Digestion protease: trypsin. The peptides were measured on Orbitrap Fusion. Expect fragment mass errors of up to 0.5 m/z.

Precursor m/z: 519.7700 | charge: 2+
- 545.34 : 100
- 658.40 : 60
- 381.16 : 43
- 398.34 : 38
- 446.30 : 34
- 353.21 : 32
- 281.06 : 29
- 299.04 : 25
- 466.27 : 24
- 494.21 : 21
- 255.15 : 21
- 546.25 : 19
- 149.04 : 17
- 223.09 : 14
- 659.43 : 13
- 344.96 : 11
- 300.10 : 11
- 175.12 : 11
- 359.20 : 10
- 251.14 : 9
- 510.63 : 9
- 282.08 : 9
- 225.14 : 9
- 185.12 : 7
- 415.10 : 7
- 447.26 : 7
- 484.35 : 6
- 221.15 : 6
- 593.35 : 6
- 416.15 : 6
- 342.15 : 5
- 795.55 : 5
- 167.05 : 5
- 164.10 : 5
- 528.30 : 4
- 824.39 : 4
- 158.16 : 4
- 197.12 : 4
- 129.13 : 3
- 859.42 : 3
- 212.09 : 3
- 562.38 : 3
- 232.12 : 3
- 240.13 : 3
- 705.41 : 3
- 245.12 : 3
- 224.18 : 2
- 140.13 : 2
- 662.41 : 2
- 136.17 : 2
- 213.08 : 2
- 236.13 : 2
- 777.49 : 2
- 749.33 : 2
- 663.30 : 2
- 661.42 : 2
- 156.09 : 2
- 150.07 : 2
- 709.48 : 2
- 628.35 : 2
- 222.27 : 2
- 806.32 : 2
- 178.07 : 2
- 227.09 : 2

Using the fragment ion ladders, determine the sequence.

The 2+ precursor ion, m/z 519.7700, has neutral mass 1037.525 Da.

y series, reading in from the C-terminus, initial value water plus a proton (19.018):
y1 175.12: +156.10 = R
y3 359.20: +184.08 = possibly A + L/I, or P + S (order not shown)
y4 446.30: +87.10 = S
y5 545.34: +99.04 = V
y6 658.40: +113.06 = L/I
y7 795.55: +137.15 = H
Final y -> MH+: 242.98 = possibly D + K/Q, or E + N, or G + W, or R + S (order not shown)

b ions: N-terminus first, starting mass one proton (1.007):
b ion 129.13: +128.12 = possibly K/Q, or A + G (order not shown)
b ion 381.16: +252.03 = possibly D + H (order not shown)
b ion 494.21: +113.05 = L/I
b ion 593.35: +99.14 = V

Given the precursor mass, the b ion at 129.13 and the y ion at 795.55 break bonds that are 114.86 apart: D

These singly charged ions give only part of the sequence: [128.12]DHLVS[184.08]R. I and L are not distinguished.

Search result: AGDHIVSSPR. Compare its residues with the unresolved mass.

128.12 = AG (calculated 128.059)
184.08 = SP (calculated 184.085)
Its calculated mass is 1037.525 Da, and the precursor gives 1037.525.

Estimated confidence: 0.99
Peak annotations:
- b2, 129.13
- y1-NH3, 158.16
- y1, 175.12
- y2-NH3, 255.15
- y3-NH3, 342.15
- a4, 353.21
- y3, 359.20
- b4, 381.16
- y7++, 398.34
- y4, 446.30
- y4 isotope, 447.26
- a5, 466.27
- y9++, 484.35
- b5, 494.21
- precursor-H2O++, 510.63
- y5-NH3, 528.30
- y5, 545.34
- y5 isotope, 546.25
- b6, 593.35
- y6, 658.40
- y6 isotope, 659.43
- b7-H2O, 662.41
- b8-H2O, 749.33
- y7-H2O, 777.49
- y7, 795.55